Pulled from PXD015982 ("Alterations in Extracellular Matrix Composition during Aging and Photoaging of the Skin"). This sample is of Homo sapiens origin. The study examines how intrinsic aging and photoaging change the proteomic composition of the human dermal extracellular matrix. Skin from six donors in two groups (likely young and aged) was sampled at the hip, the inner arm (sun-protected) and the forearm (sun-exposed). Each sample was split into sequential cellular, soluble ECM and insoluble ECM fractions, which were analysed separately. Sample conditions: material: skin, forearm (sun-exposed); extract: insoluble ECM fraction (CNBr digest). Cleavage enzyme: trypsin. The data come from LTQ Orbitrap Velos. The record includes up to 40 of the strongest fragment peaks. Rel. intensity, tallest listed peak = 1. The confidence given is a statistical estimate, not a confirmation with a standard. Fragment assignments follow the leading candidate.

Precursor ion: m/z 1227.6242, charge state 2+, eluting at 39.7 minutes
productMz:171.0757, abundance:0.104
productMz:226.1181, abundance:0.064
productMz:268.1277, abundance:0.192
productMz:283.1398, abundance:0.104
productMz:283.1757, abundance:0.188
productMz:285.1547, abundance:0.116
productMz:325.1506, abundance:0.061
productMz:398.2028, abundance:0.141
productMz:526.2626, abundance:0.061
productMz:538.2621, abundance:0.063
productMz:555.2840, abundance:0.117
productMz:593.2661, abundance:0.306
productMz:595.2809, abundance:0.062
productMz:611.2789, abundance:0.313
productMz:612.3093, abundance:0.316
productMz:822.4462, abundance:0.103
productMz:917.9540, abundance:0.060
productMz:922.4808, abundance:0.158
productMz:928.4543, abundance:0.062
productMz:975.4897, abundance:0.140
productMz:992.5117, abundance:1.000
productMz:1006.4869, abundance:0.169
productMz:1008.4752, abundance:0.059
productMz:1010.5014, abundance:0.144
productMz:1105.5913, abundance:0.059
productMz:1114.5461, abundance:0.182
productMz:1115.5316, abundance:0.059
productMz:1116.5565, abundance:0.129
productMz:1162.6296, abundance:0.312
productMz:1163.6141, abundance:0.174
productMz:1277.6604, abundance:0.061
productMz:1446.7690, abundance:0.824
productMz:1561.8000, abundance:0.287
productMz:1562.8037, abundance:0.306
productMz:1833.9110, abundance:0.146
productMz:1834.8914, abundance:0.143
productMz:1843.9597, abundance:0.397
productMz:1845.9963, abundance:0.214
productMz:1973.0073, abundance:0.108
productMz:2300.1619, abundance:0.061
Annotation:
ion	m/z
y10	992.5117
y15	1446.7690
y19	1843.9597
y6	612.3093
b8	611.2789
y12	1162.6296
y16 isotope	1562.8037
b8-H2O	593.2661
y16	1561.8000
b3	268.1277
internal PGK	283.1757
y19++	922.4808
internal PGKD	398.2028
y10-NH3	975.4897
y5	555.2840
internal GLN	285.1547
internal P[Oxidation]G	171.0757
internal GAPG	283.1398
y8	822.4462
internal GAP	226.1181
y5-NH3	538.2621
y6-NH3	595.2809
b4	325.1506
y25	2300.1619
y11	1105.5913
b12	1008.4752
Top hit: GPP[Oxidation]GSAGAPGKDGLNGLP[Oxidation]GPIGPP[Oxidation]GP[Oxidation]R 20%; GPP[Oxidation]GSAGAPGKDGLNGLP[Oxidation]GPIGP[Oxidation]P[Oxidation]GPR 20%
The doubt is over which residue is modified.